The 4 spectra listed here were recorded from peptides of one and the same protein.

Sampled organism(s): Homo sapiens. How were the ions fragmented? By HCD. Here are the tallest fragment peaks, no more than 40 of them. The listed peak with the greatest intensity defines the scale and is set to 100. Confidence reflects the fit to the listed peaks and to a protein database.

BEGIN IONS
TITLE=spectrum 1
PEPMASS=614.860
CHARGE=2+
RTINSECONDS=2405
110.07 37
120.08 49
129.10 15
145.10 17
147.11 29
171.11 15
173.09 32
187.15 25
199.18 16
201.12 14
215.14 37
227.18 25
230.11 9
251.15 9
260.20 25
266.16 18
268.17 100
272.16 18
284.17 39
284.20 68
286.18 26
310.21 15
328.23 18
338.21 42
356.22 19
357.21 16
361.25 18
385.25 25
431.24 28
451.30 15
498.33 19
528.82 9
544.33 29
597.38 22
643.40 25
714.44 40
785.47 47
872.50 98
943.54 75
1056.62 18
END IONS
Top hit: ATLASAAVLFHK
ID confidence: 0.99
Assigned peaks: 110.07 is imm. H | 120.08 is imm. F | 129.10 is y1-H2O | 145.10 is a2 | 147.11 is y1 | 171.11 is AV internal | 173.09 is b2 | 187.15 is TL-CO internal | 215.14 is TL internal | 230.11 is ASA internal | 266.16 is y2-H2O | 268.17 is b3-H2O | 272.16 is LAS internal | 284.17 is y2 | 284.20 is AVL internal | 286.18 is b3 | 357.21 is b4 | 431.24 is y3 | 528.82 is y10++ | 544.33 is y4 | 643.40 is y5 | 714.44 is y6 | 785.47 is y7 | 872.50 is y8 | 943.54 is y9 | 1056.62 is y10

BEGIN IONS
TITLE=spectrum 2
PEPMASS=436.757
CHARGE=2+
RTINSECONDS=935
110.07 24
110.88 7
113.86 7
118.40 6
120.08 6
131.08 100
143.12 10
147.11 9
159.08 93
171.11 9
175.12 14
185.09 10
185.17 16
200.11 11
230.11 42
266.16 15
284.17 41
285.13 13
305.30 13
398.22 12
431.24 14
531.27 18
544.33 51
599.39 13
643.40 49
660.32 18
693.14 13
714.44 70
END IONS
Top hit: SAAVLFHK
ID confidence: 0.99
Assigned peaks: 110.07 is imm. H | 120.08 is imm. F | 131.08 is a2 | 143.12 is AV-CO internal | 147.11 is y1 | 159.08 is b2 | 171.11 is AV internal | 230.11 is b3 | 266.16 is y2-H2O | 284.17 is y2 | 398.22 is LFH internal | 431.24 is y3 | 544.33 is y4 | 643.40 is y5 | 714.44 is y6

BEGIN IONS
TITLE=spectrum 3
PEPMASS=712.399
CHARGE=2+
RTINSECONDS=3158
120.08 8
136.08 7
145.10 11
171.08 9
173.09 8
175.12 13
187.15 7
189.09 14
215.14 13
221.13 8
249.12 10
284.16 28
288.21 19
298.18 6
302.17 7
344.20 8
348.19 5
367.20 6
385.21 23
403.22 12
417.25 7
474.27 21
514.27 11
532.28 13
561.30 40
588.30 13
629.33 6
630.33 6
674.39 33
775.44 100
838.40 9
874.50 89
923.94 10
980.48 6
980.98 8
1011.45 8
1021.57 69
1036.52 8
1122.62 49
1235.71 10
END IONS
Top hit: STLTFVTLSGELR
ID confidence: 0.99
Assigned peaks: 120.08 is imm. F | 171.08 is b2-H2O | 175.12 is y1 | 187.15 is TL-CO internal | 189.09 is b2 | 215.14 is TL internal | 221.13 is TF-CO internal | 249.12 is TF internal | 284.16 is b3-H2O | 288.21 is y2 | 302.17 is b3 | 348.19 is TFV internal | 385.21 is b4-H2O | 403.22 is b4 | 417.25 is y3 | 474.27 is y4 | 532.28 is b5-H2O | 561.30 is y5 | 674.39 is y6 | 775.44 is y7 | 874.50 is y8 | 1021.57 is y9 | 1122.62 is y10 | 1235.71 is y11

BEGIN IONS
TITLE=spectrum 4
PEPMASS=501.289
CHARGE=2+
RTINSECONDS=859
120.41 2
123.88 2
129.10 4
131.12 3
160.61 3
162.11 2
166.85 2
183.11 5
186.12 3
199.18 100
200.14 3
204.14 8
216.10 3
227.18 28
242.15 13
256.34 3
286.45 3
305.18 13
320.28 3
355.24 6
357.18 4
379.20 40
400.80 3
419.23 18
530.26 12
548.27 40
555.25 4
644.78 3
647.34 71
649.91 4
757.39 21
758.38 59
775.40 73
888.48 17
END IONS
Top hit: LLQVENTGK
ID confidence: 0.99
Assigned peaks: 129.10 is y1-H2O | 186.12 is y2-H2O | 199.18 is a2 | 204.14 is y2 | 216.10 is NT internal | 227.18 is b2 | 242.15 is LQ internal | 305.18 is y3 | 355.24 is b3 | 357.18 is QVE internal | 379.20 is y7-H2O++ | 419.23 is y4 | 530.26 is y5-H2O | 548.27 is y5 | 647.34 is y6 | 757.39 is y7-H2O | 758.38 is y7-NH3 | 775.40 is y7 | 888.48 is y8

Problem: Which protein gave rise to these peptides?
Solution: Phenazine biosynthesis-like domain-containing protein (PBLD, P30039).

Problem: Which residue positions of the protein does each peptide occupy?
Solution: ATLASAAVLFHK (82-93), SAAVLFHK (86-93), STLTFVTLSGELR (99-111), LLQVENTGK (184-192).

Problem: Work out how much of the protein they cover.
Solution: Residue count: 34 covered of 288 total (12%).